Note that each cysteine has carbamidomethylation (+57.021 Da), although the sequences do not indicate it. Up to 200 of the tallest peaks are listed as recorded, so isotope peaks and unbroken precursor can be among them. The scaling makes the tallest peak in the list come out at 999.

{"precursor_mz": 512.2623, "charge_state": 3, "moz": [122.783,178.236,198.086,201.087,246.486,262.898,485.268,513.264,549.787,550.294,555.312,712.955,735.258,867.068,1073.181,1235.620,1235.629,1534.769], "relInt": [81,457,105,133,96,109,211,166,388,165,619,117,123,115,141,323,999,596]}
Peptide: AEVHEVLSN[Deamidated]SHRR
Estimated confidence: very likely
Chemical formula: C63H103N23O22; Monoisotopic mass: 1533.7648 Da; Precursor mass error: +0.2 ppm; Cleavages seen: 5 of 12; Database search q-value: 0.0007; Source protein: Plexin domain-containing protein 2 (LOC113503654, A0A7E5WMB2); Species: Trichoplusia ni; Neutral mass: 1533.765 Da; Stretches of unproven order: A1-E2, V6-N9, S10-R13
Peak identities: 555.312 (y4) | 485.268 (y8++) | 549.787 (y9++) | 1235.620 (y10) | 201.087 (b2) | 1534.769 (precursor)

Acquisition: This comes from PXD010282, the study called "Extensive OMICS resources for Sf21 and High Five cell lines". Species listed for the study: Spodoptera frugiperda and Trichoplusia ni. The protein sample was treated with trypsin for digestion. Fragment peaks have been charge-reduced to 1+ wherever their charge could be determined.